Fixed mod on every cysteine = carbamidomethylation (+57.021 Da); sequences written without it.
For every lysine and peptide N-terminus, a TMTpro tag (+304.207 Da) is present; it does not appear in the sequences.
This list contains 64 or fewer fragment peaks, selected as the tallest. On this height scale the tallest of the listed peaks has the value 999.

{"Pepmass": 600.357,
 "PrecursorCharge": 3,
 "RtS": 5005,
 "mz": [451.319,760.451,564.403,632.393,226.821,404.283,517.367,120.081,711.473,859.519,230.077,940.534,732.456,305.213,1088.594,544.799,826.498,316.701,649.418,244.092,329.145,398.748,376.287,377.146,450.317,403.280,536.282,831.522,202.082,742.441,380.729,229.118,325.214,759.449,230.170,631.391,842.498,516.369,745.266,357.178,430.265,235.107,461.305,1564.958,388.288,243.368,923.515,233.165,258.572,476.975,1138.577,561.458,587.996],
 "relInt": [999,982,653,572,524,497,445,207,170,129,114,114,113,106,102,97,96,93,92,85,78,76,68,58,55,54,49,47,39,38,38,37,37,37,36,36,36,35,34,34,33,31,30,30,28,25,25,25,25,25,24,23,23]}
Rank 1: VIDQVNDFLK - high, 99%
Elemental formula: C70[13C]14H137N15[15N]4O23; Monoisotopic mass: 1798.0486 Da; Cleavages seen: 9 of 9; Protein: Flagellum-specific ATP synthase (fliI, Q6MHY3); Location: 410-419; Organism: Bdellovibrio bacteriovorus; Residues the ladder does not order: none
Matched peaks: {"y_1": 451.319, "b_4": 760.451, "y_2": 564.403, "b_3": 632.393, "b_1": 404.283, "b_2": 517.367, "immonium F": 120.081, "y_3": 711.473, "b_5": 859.519, "int ND": 230.077, "y_5": 940.534, "a_4": 732.456, "whole tag": 305.213, "b_7": 1088.594, "y_4": 826.498, "int DQ": 244.092, "int VND": 329.145, "a_1": 376.287, "int NDF": 377.146, "a_5": 831.522, "int ND-CO": 202.082, "b_4-H2O": 742.441, "int ID": 229.118, "b_5-NH3": 842.498, "int IDQ": 357.178, "y_5-NH3": 923.515}

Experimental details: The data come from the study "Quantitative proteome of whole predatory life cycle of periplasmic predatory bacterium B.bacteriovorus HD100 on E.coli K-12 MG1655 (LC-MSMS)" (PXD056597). The specimen is from Bdellovibrio bacteriovorus HD100. Sample details: strain: HD100 and K-12 MG1655; material: cell pellet; genotype: wild type; medium: Ca/HEPES buffer. Protein cleavage by trypsin. The spectra were recorded on Orbitrap Fusion Lumos.